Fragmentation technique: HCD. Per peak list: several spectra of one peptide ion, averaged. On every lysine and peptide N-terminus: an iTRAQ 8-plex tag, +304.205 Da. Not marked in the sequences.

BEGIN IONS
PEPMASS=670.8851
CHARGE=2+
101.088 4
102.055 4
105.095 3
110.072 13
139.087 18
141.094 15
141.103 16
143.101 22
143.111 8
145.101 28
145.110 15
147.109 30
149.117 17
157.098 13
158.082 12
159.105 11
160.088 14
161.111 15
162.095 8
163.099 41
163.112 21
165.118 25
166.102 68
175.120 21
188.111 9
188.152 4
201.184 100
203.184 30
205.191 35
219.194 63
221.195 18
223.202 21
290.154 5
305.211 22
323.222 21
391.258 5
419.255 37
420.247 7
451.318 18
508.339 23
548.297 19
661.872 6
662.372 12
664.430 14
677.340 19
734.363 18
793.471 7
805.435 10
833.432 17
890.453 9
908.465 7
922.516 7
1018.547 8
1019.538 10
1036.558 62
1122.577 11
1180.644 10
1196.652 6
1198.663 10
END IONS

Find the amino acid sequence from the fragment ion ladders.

The precursor at m/z 670.8851 with charge 2+ has a neutral mass of 1339.756 Da.

y ions in order from the C-terminus, measured from water plus a proton (19.018):
y1 451.318: +432.300 = K(+304.21)
y2 508.339: +57.021 = G
y ion 664.430: +156.091 = a gap that may be R, or G + V (this step gives no order)
y ion 793.471: +129.041 = E
y ion 922.516: +129.045 = E
Between the last y ion and the whole peptide (MH+): 418.25 = N with the terminal +304.21

b series, N-terminal end first, starting from the mass of a proton (1.007):
b1 419.255: +418.248 = N with the terminal +304.21
b2 548.297: +129.042 = E
b3 677.340: +129.043 = E
b4 734.363: +57.023 = G
b5 833.432: +99.069 = V
b6 890.453: +57.021 = G
Remaining mass between the last b ion and MH+ - H2O: 432.30 = K(+304.21)

It matches NEEGVGK, which is 1339.756 Da by calculation.

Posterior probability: 0.99
Peak labels:
  102.055 immonium E
  305.211 whole tag
  391.258 a1
  419.255 b1
  451.318 y1
  508.339 y2
  548.297 b2
  661.872 precursor-H2O++
  662.372 precursor-NH3++
  664.430 y4
  677.340 b3
  734.363 b4
  793.471 y5
  805.435 a5
  833.432 b5
  890.453 b6
  922.516 y6